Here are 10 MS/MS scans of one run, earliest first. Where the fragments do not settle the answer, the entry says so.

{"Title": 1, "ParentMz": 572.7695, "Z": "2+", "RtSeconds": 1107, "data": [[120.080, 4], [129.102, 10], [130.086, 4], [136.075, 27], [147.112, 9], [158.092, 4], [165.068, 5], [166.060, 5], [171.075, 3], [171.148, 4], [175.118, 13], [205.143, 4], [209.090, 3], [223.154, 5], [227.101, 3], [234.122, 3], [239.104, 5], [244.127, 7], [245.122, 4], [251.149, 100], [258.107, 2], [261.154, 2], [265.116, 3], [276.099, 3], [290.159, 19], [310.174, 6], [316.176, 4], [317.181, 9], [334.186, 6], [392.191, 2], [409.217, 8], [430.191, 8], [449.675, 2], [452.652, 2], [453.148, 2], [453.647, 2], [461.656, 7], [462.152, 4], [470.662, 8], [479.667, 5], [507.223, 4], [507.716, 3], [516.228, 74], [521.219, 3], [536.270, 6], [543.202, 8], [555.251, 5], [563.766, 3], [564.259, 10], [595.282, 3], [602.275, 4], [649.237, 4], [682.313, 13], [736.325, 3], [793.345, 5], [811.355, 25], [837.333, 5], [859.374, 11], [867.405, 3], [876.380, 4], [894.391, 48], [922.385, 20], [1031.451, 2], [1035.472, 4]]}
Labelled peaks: 175.118 y1; 409.217 y3; 595.282 y5; 682.313 y6; 811.355 y7; 894.391 y8; 1031.451 y9; 516.228 y9^2; 251.149 b2; 334.186 b3; 736.325 b7; 158.092 y1-17; 245.122 y2-17; 392.191 y3-17; 793.345 y7-18; 876.380 y8-18; 507.223 y9-18^2; 507.716 y9-17^2; 316.176 b3-18; 223.154 a2; 563.766 p-18^2; 564.259 p-17^2; 120.080 imm(F)
Ranking: {"LHT[-18.0106]ESGEFSR": 0.90}
Modifications: dehydration on T3; Calculated mass: 1143.5309 Da; Protein's organism: Mus musculus; Neutral mass: 1143.524 Da

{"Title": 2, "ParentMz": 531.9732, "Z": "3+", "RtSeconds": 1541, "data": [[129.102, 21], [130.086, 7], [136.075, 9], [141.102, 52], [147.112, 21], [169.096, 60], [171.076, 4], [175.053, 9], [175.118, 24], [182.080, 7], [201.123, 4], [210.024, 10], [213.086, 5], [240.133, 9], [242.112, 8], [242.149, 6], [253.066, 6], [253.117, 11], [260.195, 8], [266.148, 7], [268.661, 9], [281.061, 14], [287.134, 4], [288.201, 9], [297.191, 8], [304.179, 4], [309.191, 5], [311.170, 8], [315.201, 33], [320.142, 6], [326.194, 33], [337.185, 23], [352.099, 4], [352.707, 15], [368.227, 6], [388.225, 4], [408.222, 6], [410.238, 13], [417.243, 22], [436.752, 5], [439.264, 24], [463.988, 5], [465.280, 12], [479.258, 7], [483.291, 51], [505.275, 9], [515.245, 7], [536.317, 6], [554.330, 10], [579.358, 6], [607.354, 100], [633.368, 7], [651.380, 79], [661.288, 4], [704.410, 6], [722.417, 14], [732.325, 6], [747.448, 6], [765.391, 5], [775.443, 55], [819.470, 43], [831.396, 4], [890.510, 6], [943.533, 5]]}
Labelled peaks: 147.112 y1; 315.201 y3; 483.291 y5; 242.149 y5^2; 554.330 y6; 651.380 y7; 326.194 y7^2; 722.417 y8; 819.470 y9; 410.238 y9^2; 890.510 y10; 297.191 b3; 368.227 b4; 439.264 b5; 536.317 b6; 268.661 b6^2; 607.354 b7; 304.179 b7^2; 704.410 b8; 352.707 b8^2; 775.443 b9; 388.225 b9^2; 436.752 b10^2; 943.533 b11; 129.102 y1-18; 130.086 y1-17; 201.123 y2-17; 579.358 a7; 747.448 a9; 141.102 int PA-28; 169.096 int PA; 240.133 int PAA; 266.148 int PAP; 311.170 int PAAA; 337.185 int APAP; 408.222 int PAAAP; 479.258 int PAAAPA; 505.275 int PAPAPA
Ranking: {"KPAAAPAPAPAPAPAPAK": 0.99}
Modifications: none; Calculated mass: 1592.9039 Da; Protein's organism: Mus musculus; Neutral mass: 1592.898 Da

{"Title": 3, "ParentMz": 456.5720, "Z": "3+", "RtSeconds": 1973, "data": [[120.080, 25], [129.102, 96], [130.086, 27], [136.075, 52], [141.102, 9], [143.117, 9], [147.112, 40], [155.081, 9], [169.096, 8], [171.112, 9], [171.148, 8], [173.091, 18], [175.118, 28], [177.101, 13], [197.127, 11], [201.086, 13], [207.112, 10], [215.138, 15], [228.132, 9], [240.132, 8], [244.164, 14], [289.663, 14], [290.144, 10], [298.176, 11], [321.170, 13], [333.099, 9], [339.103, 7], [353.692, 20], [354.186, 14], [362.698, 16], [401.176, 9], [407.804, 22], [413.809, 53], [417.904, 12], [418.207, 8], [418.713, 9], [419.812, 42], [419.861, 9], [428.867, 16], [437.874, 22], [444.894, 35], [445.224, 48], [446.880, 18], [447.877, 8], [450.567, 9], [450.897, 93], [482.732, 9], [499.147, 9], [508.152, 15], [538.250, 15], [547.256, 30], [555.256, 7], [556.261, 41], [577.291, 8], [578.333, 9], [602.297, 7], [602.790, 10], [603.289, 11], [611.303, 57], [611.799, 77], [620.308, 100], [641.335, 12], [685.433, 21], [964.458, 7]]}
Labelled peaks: none made
Ranking: no peptide assigned
Neutral mass: 1366.694 Da

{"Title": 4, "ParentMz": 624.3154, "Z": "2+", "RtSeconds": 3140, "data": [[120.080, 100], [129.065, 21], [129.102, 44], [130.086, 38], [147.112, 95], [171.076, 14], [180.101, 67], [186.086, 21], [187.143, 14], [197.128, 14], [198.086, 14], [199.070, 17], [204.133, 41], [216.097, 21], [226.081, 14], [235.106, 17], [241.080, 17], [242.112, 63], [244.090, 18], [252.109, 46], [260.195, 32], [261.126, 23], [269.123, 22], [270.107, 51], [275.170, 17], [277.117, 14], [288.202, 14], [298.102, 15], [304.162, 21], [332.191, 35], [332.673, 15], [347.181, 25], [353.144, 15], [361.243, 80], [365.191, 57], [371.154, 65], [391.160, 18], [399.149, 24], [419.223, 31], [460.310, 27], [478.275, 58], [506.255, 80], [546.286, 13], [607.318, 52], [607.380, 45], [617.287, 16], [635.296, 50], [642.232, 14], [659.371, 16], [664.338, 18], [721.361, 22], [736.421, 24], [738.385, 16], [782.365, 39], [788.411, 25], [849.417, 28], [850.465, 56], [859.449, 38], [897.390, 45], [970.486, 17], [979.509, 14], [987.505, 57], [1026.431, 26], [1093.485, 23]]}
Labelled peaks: 288.202 y2; 546.286 y4; 659.371 y5; 788.411 y6; 859.449 y7; 987.505 y8; 261.126 b2; 970.486 y8-17; 197.128 b2-64
Ranking: {"LM[+15.9949]QAEIEELR": 0.90}
Modifications: oxidation on M2; Calculated mass: 1246.6227 Da; Protein's organism: Mus musculus; Neutral mass: 1246.616 Da

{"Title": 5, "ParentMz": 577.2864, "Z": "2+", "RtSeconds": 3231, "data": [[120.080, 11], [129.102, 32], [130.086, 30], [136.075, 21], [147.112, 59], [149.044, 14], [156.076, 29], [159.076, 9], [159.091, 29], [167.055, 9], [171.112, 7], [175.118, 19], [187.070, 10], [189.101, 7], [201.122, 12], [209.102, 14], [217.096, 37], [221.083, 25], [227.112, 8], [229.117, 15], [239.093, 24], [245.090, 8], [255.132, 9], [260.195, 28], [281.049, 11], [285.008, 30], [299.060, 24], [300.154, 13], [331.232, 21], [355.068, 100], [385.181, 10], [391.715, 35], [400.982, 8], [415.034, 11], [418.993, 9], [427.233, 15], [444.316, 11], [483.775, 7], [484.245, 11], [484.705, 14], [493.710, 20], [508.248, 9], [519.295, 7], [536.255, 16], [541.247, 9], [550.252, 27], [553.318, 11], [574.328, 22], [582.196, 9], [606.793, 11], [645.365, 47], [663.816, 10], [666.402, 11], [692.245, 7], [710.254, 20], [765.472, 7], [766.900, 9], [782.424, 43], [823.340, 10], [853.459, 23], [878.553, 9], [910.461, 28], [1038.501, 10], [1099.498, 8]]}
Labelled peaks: 147.112 y1; 260.195 y2; 331.232 y3; 444.316 y4; 229.117 b2; 582.196 b5; 710.254 b6; 823.340 b7; 129.102 y1-18; 130.086 y1-17; 692.245 b6-18; 201.122 a2
Ranking: {"LDEAEQLALK + an aluminium ion in place of three protons (+23.958 Da) (site open)": 0.45, "LDEAEQIALK + an aluminium ion in place of three protons (+23.958 Da) (site open)": 0.45}
Neutral mass: 1152.558 Da

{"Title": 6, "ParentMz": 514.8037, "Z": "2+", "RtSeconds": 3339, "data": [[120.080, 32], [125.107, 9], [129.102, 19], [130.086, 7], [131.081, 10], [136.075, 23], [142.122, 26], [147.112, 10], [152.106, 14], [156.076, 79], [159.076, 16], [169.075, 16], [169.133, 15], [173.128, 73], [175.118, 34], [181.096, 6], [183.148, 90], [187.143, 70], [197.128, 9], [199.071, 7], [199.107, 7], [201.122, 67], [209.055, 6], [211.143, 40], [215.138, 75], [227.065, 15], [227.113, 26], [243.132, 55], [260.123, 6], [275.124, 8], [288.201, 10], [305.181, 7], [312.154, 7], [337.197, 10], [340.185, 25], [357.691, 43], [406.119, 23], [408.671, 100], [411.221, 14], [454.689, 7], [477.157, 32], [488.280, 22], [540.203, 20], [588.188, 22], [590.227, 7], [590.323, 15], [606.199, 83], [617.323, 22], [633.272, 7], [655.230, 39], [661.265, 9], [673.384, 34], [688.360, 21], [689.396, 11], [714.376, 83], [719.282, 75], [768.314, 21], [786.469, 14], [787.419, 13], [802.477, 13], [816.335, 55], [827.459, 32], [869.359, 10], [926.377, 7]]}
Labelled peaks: 147.112 y1; 305.181 y3; 673.384 y7; 337.197 y7^2; 786.469 y8; 243.132 b2; 129.102 y1-18; 130.086 y1-17; 215.138 a2
Ranking: {"IELPATVTGK": 0.55, "something else": 0.45}
Neutral mass: 1027.593 Da

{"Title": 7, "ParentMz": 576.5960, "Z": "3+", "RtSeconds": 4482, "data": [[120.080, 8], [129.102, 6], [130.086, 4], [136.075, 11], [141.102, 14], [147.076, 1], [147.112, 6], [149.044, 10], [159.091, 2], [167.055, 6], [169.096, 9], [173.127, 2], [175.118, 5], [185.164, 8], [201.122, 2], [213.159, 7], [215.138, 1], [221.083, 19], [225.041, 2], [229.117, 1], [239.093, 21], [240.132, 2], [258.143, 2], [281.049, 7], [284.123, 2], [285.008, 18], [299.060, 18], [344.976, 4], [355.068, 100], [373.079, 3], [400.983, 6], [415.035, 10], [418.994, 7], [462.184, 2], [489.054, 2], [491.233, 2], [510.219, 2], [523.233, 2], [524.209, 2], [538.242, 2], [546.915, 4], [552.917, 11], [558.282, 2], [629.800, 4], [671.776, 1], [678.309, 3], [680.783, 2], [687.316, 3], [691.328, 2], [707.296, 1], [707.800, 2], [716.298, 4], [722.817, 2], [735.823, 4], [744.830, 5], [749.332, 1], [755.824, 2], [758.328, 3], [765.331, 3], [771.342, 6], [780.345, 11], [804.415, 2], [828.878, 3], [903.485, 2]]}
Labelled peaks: 147.112 y1; 687.316 y13^2; 744.830 y14^2; 780.345 y15^2; 828.878 y16^2; 552.917 y16^3; 169.096 b2; 240.132 b3; 129.102 y1-18; 130.086 y1-17; 258.143 y2-18; 678.309 y13-18^2; 735.823 y14-18^2; 771.342 y15-18^2; 141.102 a2; 136.075 imm(Y)
Ranking: {"APADDGGSPITGYLVEK, carrying a calcium ion in place of two protons (+37.947 Da) at an undetermined site": 0.40, "something else": 0.60}
Neutral mass: 1726.766 Da

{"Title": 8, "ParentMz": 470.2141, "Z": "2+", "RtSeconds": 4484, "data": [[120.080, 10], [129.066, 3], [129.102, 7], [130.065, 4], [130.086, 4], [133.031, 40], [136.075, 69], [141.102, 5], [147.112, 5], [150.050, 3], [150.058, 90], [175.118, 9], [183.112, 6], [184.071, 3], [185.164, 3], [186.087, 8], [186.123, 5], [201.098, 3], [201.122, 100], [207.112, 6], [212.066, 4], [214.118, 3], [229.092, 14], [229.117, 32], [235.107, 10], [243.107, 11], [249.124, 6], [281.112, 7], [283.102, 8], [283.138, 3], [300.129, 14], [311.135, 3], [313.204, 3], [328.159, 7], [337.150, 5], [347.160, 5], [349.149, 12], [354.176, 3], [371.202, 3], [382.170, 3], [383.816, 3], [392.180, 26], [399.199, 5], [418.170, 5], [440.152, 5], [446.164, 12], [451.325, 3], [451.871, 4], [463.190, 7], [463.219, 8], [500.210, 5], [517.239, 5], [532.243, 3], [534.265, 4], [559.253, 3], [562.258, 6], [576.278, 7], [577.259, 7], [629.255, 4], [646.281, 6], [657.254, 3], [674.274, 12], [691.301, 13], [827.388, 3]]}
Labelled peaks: 150.058 y1; 249.124 y2; 229.117 b2; 392.180 b3; 463.219 b4; 577.259 b5; 691.301 b6; 559.253 b5-18; 674.274 b6-17; 201.122 a2; 186.087 int AN; 186.123 int NV-28; 201.098 int NN-28; 207.112 int YA-28; 214.118 int NV; 229.092 int NN; 235.107 int YA; 300.129 int ANN; 328.159 int NNV; 349.149 int YAN; 399.199 int ANNV; 463.190 int YANN; 136.075 imm(Y)
Ranking: {"DLYANNVM": 0.99}
Modifications: none; Calculated mass: 938.4168 Da; Protein's organism: Mus musculus; Neutral mass: 938.414 Da

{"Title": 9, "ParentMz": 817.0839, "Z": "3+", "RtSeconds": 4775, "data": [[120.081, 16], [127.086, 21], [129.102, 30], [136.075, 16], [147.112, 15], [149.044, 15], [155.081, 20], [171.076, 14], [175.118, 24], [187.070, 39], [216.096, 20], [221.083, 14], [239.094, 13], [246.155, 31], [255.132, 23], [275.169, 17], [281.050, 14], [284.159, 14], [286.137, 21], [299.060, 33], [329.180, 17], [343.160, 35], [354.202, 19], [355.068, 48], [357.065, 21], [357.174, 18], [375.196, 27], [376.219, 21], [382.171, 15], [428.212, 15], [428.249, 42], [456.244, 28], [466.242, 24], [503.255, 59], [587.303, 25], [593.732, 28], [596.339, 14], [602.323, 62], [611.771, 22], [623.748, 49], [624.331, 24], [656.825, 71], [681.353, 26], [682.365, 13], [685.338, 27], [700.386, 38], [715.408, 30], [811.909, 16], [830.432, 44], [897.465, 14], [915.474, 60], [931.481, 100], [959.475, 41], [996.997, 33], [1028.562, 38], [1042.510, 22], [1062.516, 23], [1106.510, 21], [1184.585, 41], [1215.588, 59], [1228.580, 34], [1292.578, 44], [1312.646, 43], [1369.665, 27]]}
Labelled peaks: none made
Ranking: no confident match
Neutral mass: 2448.230 Da

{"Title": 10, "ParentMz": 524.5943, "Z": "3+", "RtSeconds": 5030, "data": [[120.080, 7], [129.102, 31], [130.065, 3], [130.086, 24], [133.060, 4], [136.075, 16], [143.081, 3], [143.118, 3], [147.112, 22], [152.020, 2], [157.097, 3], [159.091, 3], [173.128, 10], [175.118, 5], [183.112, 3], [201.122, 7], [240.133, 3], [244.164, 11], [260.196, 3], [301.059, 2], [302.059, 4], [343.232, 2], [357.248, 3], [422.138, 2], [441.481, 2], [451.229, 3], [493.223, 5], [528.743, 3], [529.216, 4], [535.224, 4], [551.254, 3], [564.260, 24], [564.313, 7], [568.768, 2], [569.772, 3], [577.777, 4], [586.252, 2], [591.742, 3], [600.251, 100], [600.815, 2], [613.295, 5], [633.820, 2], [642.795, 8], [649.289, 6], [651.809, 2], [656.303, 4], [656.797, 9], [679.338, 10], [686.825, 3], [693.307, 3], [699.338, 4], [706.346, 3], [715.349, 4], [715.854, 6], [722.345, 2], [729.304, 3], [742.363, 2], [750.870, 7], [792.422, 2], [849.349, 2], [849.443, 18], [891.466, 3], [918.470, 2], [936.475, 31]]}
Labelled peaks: 147.112 y1; 260.196 y2; 633.820 y11^2; 715.349 y12^2; 750.870 y13^2; 143.081 b2; 129.102 y1-18; 130.086 y1-17; 568.768 y10-17^2; 706.346 y12-18^2; 742.363 y13-17^2; 136.075 imm(Y); 715.854 y12^2+i
Ranking: {"AAYLQNLNSADLLK and a calcium ion in place of two protons (+37.947 Da), position not fixed by the fragments": 0.40, "something else": 0.60}
Neutral mass: 1570.761 Da

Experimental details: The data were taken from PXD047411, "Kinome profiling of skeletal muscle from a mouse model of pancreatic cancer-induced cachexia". Taxon: Mus musculus. Digestion: trypsin. Acquisition details: instrument Q Exactive HF, fragmentation HCD.